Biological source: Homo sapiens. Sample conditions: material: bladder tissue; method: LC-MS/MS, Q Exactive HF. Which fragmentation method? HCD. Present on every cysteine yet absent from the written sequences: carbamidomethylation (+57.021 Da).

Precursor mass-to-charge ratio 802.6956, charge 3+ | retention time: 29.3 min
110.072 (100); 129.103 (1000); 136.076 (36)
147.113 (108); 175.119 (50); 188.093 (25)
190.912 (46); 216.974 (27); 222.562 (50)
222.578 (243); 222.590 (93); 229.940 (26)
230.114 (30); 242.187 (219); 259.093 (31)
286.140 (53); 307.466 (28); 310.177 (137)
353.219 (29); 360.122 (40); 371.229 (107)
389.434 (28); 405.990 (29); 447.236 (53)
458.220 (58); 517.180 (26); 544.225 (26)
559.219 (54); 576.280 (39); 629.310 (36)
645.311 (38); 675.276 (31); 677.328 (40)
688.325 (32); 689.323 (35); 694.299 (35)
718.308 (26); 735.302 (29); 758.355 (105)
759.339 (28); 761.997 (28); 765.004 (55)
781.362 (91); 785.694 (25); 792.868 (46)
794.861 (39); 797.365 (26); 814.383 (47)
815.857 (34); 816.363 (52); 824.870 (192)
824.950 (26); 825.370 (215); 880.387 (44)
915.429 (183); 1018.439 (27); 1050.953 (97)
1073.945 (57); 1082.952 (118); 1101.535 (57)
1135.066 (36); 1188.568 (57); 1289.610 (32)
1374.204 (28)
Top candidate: LKEEEEPM(ox)DTSSVTHTEHYK - 99%
Mods: oxidation on M8
Calculated mass: 2405.0693 Da
Cleavages seen: 15 of 19
Observed mass: 2405.065 Da
Annotation: y1 (147.113) | y2 (310.177) | y3 (447.236) | y4 (576.280) | y5 (677.328) | y6 (814.383) | y7 (915.429) | y7++ (458.220) | y9 (1101.535) | y10 (1188.568) | y11 (1289.610) | y11++ (645.311) | y14++ (824.870) | y17++ (1018.439) | y18++ (1082.952) | y19+++ (765.004) | b2 (242.187) | b3 (371.229) | b5 (629.310) | b6 (758.355) | y1-H2O (129.103) | y6-NH3 (797.365) | y14-CH4SO++ (792.868) | y14-H2O++ (815.857) | y14-NH3++ (816.363) | y15-H2O++ (880.387) | y18-CH4SO++ (1050.953) | y18-H2O++ (1073.945) | b3-H2O (353.219) | parent-CH4SO+++ (781.362) | int. EE (259.093) | int. PM(ox)D (360.122) | int. EEEE (517.180) | immonium H (110.072) | immonium Y (136.076) | y14++ isotope (825.370)